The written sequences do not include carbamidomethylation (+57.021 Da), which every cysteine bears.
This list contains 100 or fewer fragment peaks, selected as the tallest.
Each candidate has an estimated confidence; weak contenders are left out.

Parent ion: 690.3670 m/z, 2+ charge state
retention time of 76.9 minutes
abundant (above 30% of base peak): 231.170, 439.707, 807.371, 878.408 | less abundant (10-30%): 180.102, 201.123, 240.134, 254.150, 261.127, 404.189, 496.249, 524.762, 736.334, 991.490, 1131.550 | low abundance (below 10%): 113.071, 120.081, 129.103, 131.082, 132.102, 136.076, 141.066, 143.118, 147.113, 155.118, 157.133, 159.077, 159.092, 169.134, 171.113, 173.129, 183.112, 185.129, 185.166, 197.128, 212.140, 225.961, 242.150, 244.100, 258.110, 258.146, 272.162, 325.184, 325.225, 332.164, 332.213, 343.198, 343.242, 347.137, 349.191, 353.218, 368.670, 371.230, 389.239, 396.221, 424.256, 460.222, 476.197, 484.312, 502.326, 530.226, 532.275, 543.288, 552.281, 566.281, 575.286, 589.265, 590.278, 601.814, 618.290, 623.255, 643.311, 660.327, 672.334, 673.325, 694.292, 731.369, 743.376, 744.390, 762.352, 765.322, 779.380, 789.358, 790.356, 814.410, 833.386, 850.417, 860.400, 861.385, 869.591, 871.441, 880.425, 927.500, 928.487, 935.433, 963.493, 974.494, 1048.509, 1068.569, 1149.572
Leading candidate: LM(ox)AQEFAALGTVL (prob. 0.99)
Chemical formula: C62H102N14O19S | Monoisotopic mass: 1378.7166 Da | Termini: one end was not made by the enzyme | Residues the ladder does not order: L1-M2
Annotation: y1 (132.102); y2 (231.170); y4 (389.239); y5 (502.326); b2 (261.127); b3 (332.164); b4 (460.222); b5 (589.265); b6 (736.334); b7 (807.371); b8 (878.408); b9 (991.490); b10 (1048.509); y4-H2O (371.230); y5-H2O (484.312); b2-CH4SO (197.128); b4-CH4SO (396.221); b6-CH4SO (672.334); b7-CH4SO (743.376); b7-H2O (789.358); b8-CH4SO (814.410); b8-H2O (860.400); b8-NH3 (861.385); b9-CH4SO (927.500); b11-H2O (1131.550); a7 (779.380); a8 (850.417); a9 (963.493); int. GT-CO (131.082); int. GT-H2O (141.066); int. LG-CO (143.118); int. AL-CO (157.133); int. GT (159.077); int. LG (171.113); int. TV-CO (173.129); int. TV-H2O (183.112); int. AL (185.129); int. TV (201.123); int. GTV-H2O (240.134); int. ALG (242.150); int. LGT-H2O (254.150); int. QE (258.110); int. GTV (258.146); int. LGT (272.162); int. ALGT (343.198); int. M(ox)AQ (347.137); imm. F (120.081)

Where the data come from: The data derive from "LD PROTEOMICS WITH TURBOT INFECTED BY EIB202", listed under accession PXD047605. The sample was obtained from Scophthalmus maximus. The sample: material: liver lipid droplets; time: 48 hours post-injection; treatment: PBS injection (control). Proteolytic enzyme: trypsin. Acquired on Q Exactive HF with HCD.